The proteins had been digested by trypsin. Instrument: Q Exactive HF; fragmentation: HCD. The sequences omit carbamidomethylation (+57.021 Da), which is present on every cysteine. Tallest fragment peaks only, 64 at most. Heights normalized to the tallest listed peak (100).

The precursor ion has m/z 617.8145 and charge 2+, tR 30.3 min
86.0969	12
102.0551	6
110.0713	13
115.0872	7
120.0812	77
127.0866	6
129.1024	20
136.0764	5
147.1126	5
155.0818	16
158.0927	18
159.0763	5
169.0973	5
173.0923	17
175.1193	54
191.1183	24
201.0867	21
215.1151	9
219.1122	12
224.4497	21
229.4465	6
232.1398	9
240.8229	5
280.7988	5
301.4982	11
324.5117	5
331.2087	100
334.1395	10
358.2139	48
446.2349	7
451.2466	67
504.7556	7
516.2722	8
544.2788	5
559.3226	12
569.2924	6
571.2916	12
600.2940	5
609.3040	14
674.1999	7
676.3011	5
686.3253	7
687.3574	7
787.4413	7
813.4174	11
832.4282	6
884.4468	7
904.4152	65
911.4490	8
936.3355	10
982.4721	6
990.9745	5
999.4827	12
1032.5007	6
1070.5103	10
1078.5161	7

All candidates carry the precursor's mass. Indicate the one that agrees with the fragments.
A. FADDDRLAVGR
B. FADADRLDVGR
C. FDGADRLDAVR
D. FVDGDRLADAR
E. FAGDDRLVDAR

Final answer: B, FADADRLDVGR. For the b and y ions, the match counts are 8 for A, 12 for B, 2 for C, 2 for D and 3 for E.

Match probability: 0.99
Annotation:
86.0969: imm. L/I
120.0812: imm. F
158.0927: y1-17
175.1193: y1
191.1183: a2
215.1151: y2-17
219.1122: b2
232.1398: y2
331.2087: y3
334.1395: b3
358.2139: y6^2
446.2349: y4
451.2466: y8^2
544.2788: y10^2
559.3226: y5
609.3040: precursor-17^2
676.3011: b6
813.4174: y7-17
904.4152: b8
999.4827: y9-17
1070.5103: y10-17